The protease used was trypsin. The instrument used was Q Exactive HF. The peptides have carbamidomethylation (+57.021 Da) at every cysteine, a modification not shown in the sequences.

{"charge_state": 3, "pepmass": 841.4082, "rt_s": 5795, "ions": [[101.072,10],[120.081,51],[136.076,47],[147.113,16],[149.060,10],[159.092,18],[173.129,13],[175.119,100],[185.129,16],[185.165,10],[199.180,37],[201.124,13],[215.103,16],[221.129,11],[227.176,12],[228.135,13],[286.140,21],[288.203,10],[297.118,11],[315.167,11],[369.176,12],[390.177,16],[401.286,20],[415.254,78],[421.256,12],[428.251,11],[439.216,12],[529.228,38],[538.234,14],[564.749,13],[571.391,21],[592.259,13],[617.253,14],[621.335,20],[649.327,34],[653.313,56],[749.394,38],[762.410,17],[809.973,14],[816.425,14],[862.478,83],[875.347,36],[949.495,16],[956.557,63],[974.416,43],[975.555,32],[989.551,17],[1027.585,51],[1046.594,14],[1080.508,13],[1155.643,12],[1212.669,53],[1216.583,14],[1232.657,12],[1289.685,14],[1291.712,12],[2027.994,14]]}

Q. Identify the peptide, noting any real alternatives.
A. HFM[+15.9949]NASGGGVTASGGEAILQAEFVR - 0.99

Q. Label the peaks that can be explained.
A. 101.072 immonium Q, 120.081 immonium F, 175.119 y(1), 315.167 internal GGVT, 421.256 y(3), 529.228 b(11)-H2O^2+, 538.234 b(11)^2+, 564.749 b(12)-H2O^2+, 617.253 b(5), 621.335 y(5), 749.394 y(6), 862.478 y(7), 875.347 b(9), 974.416 b(10), 975.555 y(8), 1046.594 y(9), 1232.657 y(11), 1289.685 y(12)
Looks chimeric with: LLDQGQAGDNVGLLLR/2 at m/z 841.46, with 227.176 b(2), 288.203 y(2), 401.286 y(3), 571.391 y(5), 956.557 y(9), 1027.585 y(10), 1155.643 y(11), 1212.669 y(12)